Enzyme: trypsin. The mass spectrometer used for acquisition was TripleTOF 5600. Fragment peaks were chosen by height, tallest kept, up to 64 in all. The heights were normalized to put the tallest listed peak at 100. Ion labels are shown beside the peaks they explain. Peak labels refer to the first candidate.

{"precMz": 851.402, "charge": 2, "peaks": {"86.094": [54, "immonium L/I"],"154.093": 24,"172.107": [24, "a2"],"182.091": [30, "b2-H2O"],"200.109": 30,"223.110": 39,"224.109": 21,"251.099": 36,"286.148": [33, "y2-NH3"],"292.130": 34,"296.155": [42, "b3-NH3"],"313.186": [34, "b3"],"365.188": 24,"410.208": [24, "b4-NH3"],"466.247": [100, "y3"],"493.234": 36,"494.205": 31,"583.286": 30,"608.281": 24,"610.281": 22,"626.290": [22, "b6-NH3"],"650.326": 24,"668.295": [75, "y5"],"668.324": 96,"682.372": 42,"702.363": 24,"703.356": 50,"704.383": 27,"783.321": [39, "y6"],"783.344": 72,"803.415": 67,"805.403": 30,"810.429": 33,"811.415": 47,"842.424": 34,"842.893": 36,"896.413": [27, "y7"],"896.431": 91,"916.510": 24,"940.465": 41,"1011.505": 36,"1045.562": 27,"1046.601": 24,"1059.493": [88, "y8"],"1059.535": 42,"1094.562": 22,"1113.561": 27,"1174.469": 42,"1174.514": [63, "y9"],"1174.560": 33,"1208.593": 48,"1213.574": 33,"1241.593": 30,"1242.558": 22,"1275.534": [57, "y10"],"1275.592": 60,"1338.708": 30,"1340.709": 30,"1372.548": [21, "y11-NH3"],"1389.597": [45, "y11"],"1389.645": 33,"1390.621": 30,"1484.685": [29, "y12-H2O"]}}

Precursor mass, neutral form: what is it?
The expression (m/z − 1.00728) × 2 evaluates to 1700.789 Da.

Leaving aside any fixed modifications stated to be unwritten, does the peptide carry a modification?
No modification to report.

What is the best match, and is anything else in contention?
QALNTDYLDSDYQR
Assignment confidence: 0.99

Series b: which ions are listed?
b3.